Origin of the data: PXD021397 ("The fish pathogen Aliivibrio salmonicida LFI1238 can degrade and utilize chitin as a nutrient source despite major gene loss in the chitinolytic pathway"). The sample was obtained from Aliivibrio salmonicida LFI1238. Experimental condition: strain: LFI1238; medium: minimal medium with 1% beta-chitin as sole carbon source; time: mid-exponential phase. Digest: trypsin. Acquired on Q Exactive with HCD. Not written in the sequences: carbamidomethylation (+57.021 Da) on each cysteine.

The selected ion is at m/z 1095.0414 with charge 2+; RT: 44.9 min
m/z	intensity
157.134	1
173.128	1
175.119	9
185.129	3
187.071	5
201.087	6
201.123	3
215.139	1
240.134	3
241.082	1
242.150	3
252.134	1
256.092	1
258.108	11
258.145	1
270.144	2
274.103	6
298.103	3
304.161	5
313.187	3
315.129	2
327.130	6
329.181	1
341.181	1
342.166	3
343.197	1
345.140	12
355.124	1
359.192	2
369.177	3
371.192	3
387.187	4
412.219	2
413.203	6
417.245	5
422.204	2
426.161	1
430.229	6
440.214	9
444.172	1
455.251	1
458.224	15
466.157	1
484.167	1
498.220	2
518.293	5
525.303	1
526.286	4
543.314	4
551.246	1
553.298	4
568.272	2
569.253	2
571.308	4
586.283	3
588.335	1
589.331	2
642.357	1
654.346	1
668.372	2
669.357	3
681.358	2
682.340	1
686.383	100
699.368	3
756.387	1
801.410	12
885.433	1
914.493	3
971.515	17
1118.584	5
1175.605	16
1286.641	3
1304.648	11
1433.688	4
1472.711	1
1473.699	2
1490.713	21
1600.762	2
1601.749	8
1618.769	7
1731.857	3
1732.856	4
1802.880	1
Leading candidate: LSGEALQGEEGFGIDPATLER [very high, 99%]
Elemental formula: C94H149N25O35
Precursor error: +1.6 ppm
Explained intensity: 88%
Observed mass: 2188.068 Da
Order taken from the database: L1-S2
Assignments: 175.119 is y1, 304.161 is y2, 417.245 is y3, 518.293 is y4, 589.331 is y5, 686.383 is y6, 801.410 is y7, 914.493 is y8, 971.515 is y9, 1118.584 is y10, 1175.605 is y11, 1304.648 is y12, 1433.688 is y13, 1490.713 is y14, 1618.769 is y15, 1731.857 is y16, 1802.880 is y17, 201.123 is b2, 258.145 is b3, 387.187 is b4, 458.224 is b5, 571.308 is b6, 699.368 is b7, 756.387 is b8, 885.433 is b9, 1600.762 is b16, 668.372 is y6-H2O, 669.357 is y6-NH3, 1286.641 is y12-H2O, 1472.711 is y14-H2O, 1601.749 is y15-NH3, 240.134 is b3-H2O, 369.177 is b4-H2O, 440.214 is b5-H2O, 553.298 is b6-H2O, 681.358 is b7-H2O, 682.340 is b7-NH3, 173.128 is a2, 359.192 is a4, 430.229 is a5, 543.314 is a6, 157.134 is AL-CO internal, 185.129 is AL internal, 187.071 is GE internal, 201.087 is EA internal, 215.139 is TL internal, 242.150 is LQ internal, 252.134 is PAT-H2O internal, 256.092 is SGE-H2O internal, 258.108 is GEA internal, 270.144 is PAT internal, 274.103 is SGE internal, 313.187 is ALQ internal, 315.129 is QGE internal, 345.140 is SGEA internal, 371.192 is GEAL internal, 444.172 is QGEE internal, 1732.856 is y16 13C